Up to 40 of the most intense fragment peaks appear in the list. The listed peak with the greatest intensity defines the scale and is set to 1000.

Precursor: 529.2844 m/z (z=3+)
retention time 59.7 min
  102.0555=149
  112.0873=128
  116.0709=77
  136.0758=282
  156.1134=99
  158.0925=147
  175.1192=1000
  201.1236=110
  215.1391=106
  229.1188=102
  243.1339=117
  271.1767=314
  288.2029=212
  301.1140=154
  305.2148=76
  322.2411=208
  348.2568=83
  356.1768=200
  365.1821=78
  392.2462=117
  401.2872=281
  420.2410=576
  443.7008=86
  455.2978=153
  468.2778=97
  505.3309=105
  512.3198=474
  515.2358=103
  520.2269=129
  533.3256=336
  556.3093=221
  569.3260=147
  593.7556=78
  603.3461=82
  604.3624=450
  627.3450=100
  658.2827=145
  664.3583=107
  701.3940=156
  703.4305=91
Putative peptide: [+304.2071]-YTVEDASEIVR
Confidence: 0.90
Runners-up: none
Elemental formula: C63[13C]7H113N15[15N]2O24 | Error: -0.4 ppm | Explained intensity: 27% | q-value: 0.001 | Source protein: Beta-hexosaminidase 1 (HEXO1, A7WM73) | Species: Arabidopsis thaliana | Measured neutral mass: 1584.831 Da | Order not fixed by the main ion series: V3-A6, S7-V10
Matched peaks: E immonium (102.0555), R-NH3 immonium (112.0873), Y immonium (136.0758), y1-NH3 (158.0925), y1 (175.1192), tag ion (305.2148), b1 (468.2778), b2 (569.3260), y5 (603.3461)

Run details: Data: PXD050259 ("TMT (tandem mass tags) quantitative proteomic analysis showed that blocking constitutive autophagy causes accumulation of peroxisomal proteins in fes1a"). The sample material stems from Arabidopsis thaliana. The sample: material: seedlings; medium: MS solid medium. The digestion used trypsin. Instrument = Q Exactive HF; fragmentation = HCD.